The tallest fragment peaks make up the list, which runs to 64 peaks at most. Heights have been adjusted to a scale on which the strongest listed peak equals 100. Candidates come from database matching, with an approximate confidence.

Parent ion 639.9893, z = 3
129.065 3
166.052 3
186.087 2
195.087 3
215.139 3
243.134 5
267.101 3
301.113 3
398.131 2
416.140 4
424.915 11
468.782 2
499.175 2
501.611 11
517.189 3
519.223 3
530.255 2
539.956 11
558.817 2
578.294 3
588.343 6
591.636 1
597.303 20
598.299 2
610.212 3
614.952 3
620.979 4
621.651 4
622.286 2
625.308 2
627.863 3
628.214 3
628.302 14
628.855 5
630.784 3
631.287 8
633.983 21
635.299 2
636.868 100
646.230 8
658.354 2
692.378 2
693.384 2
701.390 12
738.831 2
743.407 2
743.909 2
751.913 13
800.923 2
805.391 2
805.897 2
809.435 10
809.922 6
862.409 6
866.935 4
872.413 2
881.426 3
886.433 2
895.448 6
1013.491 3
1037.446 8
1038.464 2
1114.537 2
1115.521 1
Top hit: GAGDDTEPPAAPARPRSPR, near certain
Modified residues: none | Elemental formula: C79H128N28O28 | Monoisotopic mass: 1916.9453 Da | Mass error: +0.4 ppm | Intensity explained: 62% | Precursor neutral mass: 1916.946 Da | Stretches of unproven order: P9-A11, P12-P18
Assigned peaks:
y8++	468.78
y11++ +PAA	588.34
y12++ +P	636.87
y13++ +E	701.39
y14++ +T	751.91
y15++ +D	809.44
y16++ +D	866.94
y16+++	578.29
y17++ +G	895.45
y17+++	597.30
y18+++ +A	620.98
b2+ +GA	129.07
b3+ +G	186.09
b4+ +D	301.11
b5+ +D	416.14
b6+ +T	517.19
b7+ +E	646.23
b18++	872.41
y12-H2O++	627.86
y13-H2O++	692.38
y14-NH3++	743.41
y15-NH3++	800.92
y17-H2O++	886.43
b5-H2O+	398.13
b6-H2O+	499.18
b7-H2O+	628.21
p-H2O+++	633.98
y14-NH3++ isotope	743.91

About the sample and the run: Precursors were fragmented using HCD. The sample consists of synthetic peptides.